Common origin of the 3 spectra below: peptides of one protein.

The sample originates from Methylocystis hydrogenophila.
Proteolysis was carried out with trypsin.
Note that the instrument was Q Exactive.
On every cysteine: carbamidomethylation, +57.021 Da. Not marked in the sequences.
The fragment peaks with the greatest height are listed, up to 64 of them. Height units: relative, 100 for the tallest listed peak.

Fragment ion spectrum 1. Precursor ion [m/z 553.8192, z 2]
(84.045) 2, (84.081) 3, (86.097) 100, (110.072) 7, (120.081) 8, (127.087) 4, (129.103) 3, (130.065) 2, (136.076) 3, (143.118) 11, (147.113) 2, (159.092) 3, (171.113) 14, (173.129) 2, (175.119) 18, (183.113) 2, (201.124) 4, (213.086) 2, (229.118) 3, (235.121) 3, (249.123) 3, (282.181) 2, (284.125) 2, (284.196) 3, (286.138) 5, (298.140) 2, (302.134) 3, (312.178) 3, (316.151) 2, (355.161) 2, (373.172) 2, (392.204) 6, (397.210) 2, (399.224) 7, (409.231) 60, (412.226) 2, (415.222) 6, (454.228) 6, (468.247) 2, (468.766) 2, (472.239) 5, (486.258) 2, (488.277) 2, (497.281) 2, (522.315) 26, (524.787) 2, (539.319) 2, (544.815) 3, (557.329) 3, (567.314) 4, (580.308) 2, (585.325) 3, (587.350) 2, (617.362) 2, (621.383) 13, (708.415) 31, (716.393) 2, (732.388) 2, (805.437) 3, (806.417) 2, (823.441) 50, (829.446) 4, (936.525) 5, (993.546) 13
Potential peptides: {"LGIDSVIPHR": "firm"}
Labelled peaks: imm L/I 86.097, imm H 110.072, a2 143.118, b2 171.113, y1 175.119, ID-CO internal 201.124, ID internal 229.118, PH internal 235.121, DSV-H2O internal 284.125, b3 284.196, GID internal 286.138, IDS-H2O internal 298.140, DSV internal 302.134, y2 312.178, IDS internal 316.151, GIDS internal 373.172, y3-NH3 392.204, b4 399.224, y3 409.231, y7++ 412.226, IDSV internal 415.222, b5-H2O 468.247, y8++ 468.766, b5 486.258, y9-H2O++ 488.277, y9++ 497.281, y4 522.315, p-H2O++ 544.815, a6 557.329, b6-H2O 567.314, b6 585.325, y5 621.383, y6 708.415, y7-H2O 805.437, y7-NH3 806.417, y7 823.441, y8 936.525, y9 993.546

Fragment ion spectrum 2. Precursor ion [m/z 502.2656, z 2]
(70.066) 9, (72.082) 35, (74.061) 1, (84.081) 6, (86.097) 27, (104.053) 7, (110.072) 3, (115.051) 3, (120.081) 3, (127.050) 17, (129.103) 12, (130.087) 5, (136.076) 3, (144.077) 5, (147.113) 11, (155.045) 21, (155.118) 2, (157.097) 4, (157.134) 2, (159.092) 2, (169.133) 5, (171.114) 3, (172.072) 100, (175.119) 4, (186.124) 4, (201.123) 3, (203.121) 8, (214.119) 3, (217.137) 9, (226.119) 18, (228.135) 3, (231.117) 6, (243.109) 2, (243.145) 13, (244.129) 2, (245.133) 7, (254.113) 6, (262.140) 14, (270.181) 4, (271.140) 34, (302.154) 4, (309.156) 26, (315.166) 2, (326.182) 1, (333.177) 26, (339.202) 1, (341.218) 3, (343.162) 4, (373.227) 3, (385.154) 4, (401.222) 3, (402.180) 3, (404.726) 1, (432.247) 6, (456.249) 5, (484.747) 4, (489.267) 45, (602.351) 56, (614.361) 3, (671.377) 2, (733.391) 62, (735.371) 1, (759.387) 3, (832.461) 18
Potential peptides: {"GNVMLGVADK": "firm"}
Labelled peaks: imm V 72.082, imm K-NH3 84.081, imm L/I 86.097, imm M 104.053, y1-H2O 129.103, y1-NH3 130.087, a2 144.077, y1 147.113, b2-NH3 155.045, GV internal 157.097, LG internal 171.114, b2 172.072, NV-CO internal 186.124, VM-CO internal 203.121, NV internal 214.119, ML-CO internal 217.137, GVA internal 228.135, VM internal 231.117, a3 243.145, y2-H2O 244.129, ML internal 245.133, b3-NH3 254.113, y2 262.140, LGV internal 270.181, b3 271.140, MLG internal 302.154, y3-H2O 315.166, y3 333.177, LGVA internal 341.218, GVAD internal 343.162, b4-NH3 385.154, VMLG internal 401.222, b4 402.180, y4 432.247, y5 489.267, y6 602.351, y7 733.391, y8 832.461

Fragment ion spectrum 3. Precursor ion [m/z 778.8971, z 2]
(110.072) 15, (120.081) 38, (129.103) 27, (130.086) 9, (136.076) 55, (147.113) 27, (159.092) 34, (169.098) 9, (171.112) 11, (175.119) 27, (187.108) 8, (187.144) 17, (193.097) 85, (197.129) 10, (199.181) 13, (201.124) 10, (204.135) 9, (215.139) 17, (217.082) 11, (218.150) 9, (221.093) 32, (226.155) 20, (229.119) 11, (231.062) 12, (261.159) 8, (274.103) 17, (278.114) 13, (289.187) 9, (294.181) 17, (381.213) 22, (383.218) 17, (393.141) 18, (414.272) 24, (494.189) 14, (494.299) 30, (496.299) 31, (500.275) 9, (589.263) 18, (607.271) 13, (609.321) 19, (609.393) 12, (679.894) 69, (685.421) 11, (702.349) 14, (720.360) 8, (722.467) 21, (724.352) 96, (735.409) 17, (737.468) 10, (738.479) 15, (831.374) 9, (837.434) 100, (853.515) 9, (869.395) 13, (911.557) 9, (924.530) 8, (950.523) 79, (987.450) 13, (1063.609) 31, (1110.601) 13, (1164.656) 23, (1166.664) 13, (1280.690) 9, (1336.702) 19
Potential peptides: {"GYGDTLLIDDLSFK": "firm"}
Labelled peaks: imm F 120.081, y1-H2O 129.103, y1-NH3 130.086, imm Y 136.076, y1 147.113, TL-CO internal 187.144, a2 193.097, TL-H2O internal 197.129, LS internal 201.124, TL internal 215.139, DT internal 217.082, b2 221.093, ID internal 229.119, DD internal 231.062, GDT internal 274.103, b3 278.114, y2 294.181, y3 381.213, b4 393.141, b5 494.189, y4 494.299, b6-H2O 589.263, b6 607.271, y5 609.321, b7-H2O 702.349, b7 720.360, y6 724.352, y7 837.434, y8 950.523, y9 1063.609, y10 1164.656, y12 1336.702

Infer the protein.
Energy-dependent translational throttle protein EttA (ettA, A0A3G8M7Q9, Methylocystis rosea).

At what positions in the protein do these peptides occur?
GNVMLGVADK (89-98), GYGDTLLIDDLSFK (327-340), LGIDSVIPHR (533-542).

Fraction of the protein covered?
They cover 34 of 550 residues (6%).